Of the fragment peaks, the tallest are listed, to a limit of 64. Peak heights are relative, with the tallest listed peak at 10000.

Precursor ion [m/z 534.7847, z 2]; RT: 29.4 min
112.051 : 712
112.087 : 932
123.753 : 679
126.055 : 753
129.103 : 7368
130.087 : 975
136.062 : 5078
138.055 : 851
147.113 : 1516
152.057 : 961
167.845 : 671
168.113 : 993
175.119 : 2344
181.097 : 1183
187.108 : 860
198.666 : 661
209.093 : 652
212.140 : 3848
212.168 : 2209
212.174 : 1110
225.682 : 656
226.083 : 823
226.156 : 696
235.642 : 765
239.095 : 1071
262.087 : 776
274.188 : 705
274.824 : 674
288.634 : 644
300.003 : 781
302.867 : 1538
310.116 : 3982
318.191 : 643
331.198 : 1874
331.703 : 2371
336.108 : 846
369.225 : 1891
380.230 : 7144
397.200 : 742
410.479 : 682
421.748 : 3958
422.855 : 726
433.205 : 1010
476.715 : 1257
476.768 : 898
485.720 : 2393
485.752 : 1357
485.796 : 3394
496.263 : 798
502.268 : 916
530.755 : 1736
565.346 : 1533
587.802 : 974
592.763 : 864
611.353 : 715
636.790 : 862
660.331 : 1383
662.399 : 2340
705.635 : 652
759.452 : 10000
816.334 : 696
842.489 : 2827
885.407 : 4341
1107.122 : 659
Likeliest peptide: KT(ph)PPPVPPR
Reliability: high
Modified residues: phosphorylation on T2
Chemical formula: C46H78N13O14P
Monoisotopic mass: 1067.5529 Da
Precursor mass error: +1.8 ppm
Explained intensity: 42%
Bond coverage: 5 of 8
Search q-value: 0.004
Stretches of unproven order: K1-T2, P5-V6
Labelled peaks:
- y1, 175.119
- y3, 369.225
- y5, 565.346
- y6, 662.399
- y6++, 331.703
- y7, 759.452
- y7++, 380.230
- b2, 310.116
- y8-H3PO4, 842.489
- y8-H3PO4++, 421.748
- b2-H3PO4, 212.140
- precursor-H3PO4++, 485.796
- immonium R-NH3, 112.087

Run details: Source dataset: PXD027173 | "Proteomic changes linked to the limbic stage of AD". Sample from Homo sapiens. Postmortem brain regions affected in the limbic stage of Alzheimer's disease (Braak III-IV) were compared with control brains by global proteomics, acetylation stoichiometry and phosphoproteomics. The regions are total hippocampus, CA1, entorhinal cortex and perirhinal cortex. Only 7 runs are deposited here, all from Alzheimer's disease tissue, mostly phosphoproteome runs. The sample: material: brain tissue, entorhinal cortex; clinical group: Alzheimer's disease (Braak stage III-IV); extract: Fe(III)-IMAC phosphopeptide enrichment. The digesting enzyme was trypsin. Fragmentation was carried out by HCD, with Q Exactive HF as the instrument.